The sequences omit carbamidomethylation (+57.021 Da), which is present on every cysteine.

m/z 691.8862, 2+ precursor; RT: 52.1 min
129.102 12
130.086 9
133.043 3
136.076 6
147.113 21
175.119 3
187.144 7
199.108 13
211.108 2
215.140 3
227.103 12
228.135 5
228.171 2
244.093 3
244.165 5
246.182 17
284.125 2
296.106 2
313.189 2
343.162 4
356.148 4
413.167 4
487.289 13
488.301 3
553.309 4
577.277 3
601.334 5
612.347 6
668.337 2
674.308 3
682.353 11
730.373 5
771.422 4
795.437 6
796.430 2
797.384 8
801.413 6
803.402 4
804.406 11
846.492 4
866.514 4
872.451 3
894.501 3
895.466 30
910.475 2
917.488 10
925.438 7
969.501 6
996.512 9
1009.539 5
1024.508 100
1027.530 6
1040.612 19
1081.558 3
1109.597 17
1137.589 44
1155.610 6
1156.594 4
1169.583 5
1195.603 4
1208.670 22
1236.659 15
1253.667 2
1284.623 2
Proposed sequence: VQDIRPADEIVK, 0.99
Modifications: none
Theoretical neutral mass: 1381.7565 Da
Precursor mass error: +1.0 ppm
Matched intensity: 61%
Measured neutral mass: 1381.758 Da
Order taken from the database: V1-Q2, I4-R5, P6-D8
Ion assignments: 129.102 = y1-H2O | 130.086 = y1-NH3 | 147.113 = y1 | 211.108 = b2-NH3 | 228.135 = b2 | 228.171 = y2-H2O | 244.093 = internal-QD | 246.182 = y2 | 284.125 = internal-PAD | 343.162 = b3 | 413.167 = internal-PADE | 612.347 = b5 | 771.422 = y7 | 895.466 = b8 | 996.512 = a9 | 1024.508 = b9 | 1040.612 = y9 | 1109.597 = a10 | 1137.589 = b10 | 1208.670 = a11 | 1236.659 = b11

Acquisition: Sample details: organism: Cuerna striata; material: spermatostyles (pooled from several males); extract: SDS-PAGE gel slice, in-gel tryptic digest; fraction: gel slice 2. Protease for the digest: trypsin. The measurements were made on Orbitrap Fusion Lumos.